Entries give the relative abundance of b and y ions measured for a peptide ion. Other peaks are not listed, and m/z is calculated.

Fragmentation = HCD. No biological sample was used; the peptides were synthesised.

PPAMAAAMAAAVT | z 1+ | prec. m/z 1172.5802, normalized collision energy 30
266.150(32) = b3+
397.190(60) = b4+
468.228(68) = b5+
539.265(70) = b6+
610.302(100) = b7+
741.342(69) = b8+
812.379(74) = b9+
883.416(65) = b10+
954.454(57) = b11+
1053.522(33) = b12+

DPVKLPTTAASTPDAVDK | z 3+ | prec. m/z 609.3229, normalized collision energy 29
147.113(9) = y1+
213.087(13) = b2+
262.140(8) = y2+
312.155(11) = b3+
322.666(25) = y6++
373.190(8) = y7++
426.745(11) = b8++
432.245(11) = y4+
440.250(8) = b4+
462.263(34) = b9++
497.782(13) = b10++
547.272(2) = y5+
553.334(12) = b5+
644.325(100) = y6+
745.373(33) = y7+
751.435(8) = b7+
757.907(8) = y15++
782.914(8) = b16++
832.405(61) = y8+
852.483(19) = b8+
903.442(29) = y9+
923.520(15) = b9+
974.479(11) = y10+
994.557(9) = b10+

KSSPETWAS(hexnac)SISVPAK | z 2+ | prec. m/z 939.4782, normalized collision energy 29
147.113(8) = y1+
216.134(2) = b2+
218.150(5) = y2+
303.166(7) = b3+
315.203(100) = y3+
414.271(5) = y4+
501.303(5) = y5+
529.262(3) = b5+
614.387(2) = y6+
630.309(2) = b6+
816.389(4) = b7+
887.426(1) = b8+
991.531(1) = y8+
1062.568(4) = y9+
1248.647(2) = y10+
1563.754(2) = b13+
1575.790(2) = y13+

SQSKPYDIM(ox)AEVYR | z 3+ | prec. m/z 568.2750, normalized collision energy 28
175.119(7) = y1+
216.098(32) = b2+
303.130(5) = b3+
319.169(2) = y5++
338.182(11) = y2+
392.687(16) = y6++
403.688(9) = b7++
431.225(2) = b4+
437.251(23) = y3+
449.229(10) = y7++
460.230(5) = b8++
533.747(6) = b9++
566.293(34) = y4+
569.266(2) = b10++
636.800(34) = y10++
637.330(100) = y5+
691.341(3) = b6+
700.848(5) = y11++
744.364(37) = y12++
784.366(39) = y6+
806.368(40) = b7+
808.393(3) = y13++
897.450(4) = y7+
919.452(18) = b8+
1012.477(4) = y8+
1066.487(2) = b9+
1175.540(2) = y9+
1272.593(9) = y10+

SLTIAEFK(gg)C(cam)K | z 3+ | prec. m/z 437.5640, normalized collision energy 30
147.113(8) = y1+
201.123(45) = b2+
275.144(1) = y3++
302.171(12) = b3+
307.143(48) = y2+
348.679(8) = y4++
415.255(11) = b4+
448.718(8) = y6++
486.292(2) = b5+
505.260(5) = y7++
549.281(38) = y3+
555.784(3) = y8++
696.350(47) = y4+
825.392(28) = y5+
896.429(100) = y6+
1009.514(2) = y7+

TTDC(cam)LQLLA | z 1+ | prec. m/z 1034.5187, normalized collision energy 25
444.282(10) = y4+
478.160(9) = b4+
591.244(21) = b5+
719.303(46) = b6+
832.387(100) = b7+
945.471(63) = b8+

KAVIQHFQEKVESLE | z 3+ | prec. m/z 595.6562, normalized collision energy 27
148.060(100) = y1+
200.139(17) = b2+
261.145(38) = y2+
299.208(10) = b3+
339.208(23) = b6++
348.177(6) = y3+
412.292(6) = b4+
412.742(17) = b7++
540.350(15) = b5+
541.293(33) = b9++
554.780(8) = y9++
576.288(13) = y5+
605.341(19) = b10++
623.309(21) = y10++
654.875(33) = b11++
677.409(37) = b6+
687.338(8) = y11++
704.383(13) = y6+
719.396(37) = b12++
743.880(17) = y12++
762.912(48) = b13++
793.415(60) = y13++
819.454(48) = b14++
828.933(88) = y14++
833.425(15) = y7+
961.484(23) = y8+
1081.579(8) = b9+
1108.552(12) = y9+
1245.611(6) = y10+

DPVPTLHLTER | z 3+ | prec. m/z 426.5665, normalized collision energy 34
175.119(34) = y1+
213.087(39) = b2+
304.162(3) = y2+
312.155(9) = b3+
328.180(38) = y5++
384.722(19) = y6++
405.209(24) = y3+
435.246(22) = y7++
483.772(100) = y8++
518.293(44) = y4+
533.306(7) = y9++
655.352(38) = y5+
768.436(18) = y6+
869.484(15) = y7+
966.537(3) = y8+

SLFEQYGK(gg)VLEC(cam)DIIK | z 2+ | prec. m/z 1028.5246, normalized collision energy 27
147.113(13) = y1+
201.123(18) = b2+
260.197(26) = y2+
348.192(19) = b3+
477.234(32) = b4+
488.308(10) = y4+
605.293(13) = b5+
648.339(34) = y5+
768.356(23) = b6+
777.381(46) = y6+
790.411(9) = y12++
842.388(10) = b13++
854.932(23) = y13++
890.465(72) = y7+
928.467(29) = y14++
989.534(72) = y8+
1067.516(23) = b8+
1166.584(25) = b9+
1231.672(22) = y9+
1279.668(14) = b10+
1288.693(100) = y10+
1408.711(8) = b11+
1451.756(54) = y11+
1579.815(11) = y12+
1708.857(8) = y13+